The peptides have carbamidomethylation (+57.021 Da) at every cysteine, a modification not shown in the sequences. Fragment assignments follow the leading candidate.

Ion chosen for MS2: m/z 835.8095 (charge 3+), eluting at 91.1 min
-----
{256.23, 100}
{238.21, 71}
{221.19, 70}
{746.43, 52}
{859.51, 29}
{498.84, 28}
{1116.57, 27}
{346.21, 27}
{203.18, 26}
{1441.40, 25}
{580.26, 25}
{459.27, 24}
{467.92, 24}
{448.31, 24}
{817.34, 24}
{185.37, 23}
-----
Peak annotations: y7 746.43, y8 859.51, y3 346.21
Rank 1: AVITTGLVLSQESLAYISSLLQAK, probability 60%
Precursor neutral mass: 2504.407 Da

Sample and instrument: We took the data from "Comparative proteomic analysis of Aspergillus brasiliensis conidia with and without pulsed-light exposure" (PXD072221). Species of origin: Aspergillus brasiliensis CBS 101740. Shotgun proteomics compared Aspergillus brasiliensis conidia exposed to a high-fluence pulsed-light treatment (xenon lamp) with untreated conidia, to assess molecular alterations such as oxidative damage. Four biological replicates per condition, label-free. The protease used was trypsin. Acquisition instrument: Q Exactive HF.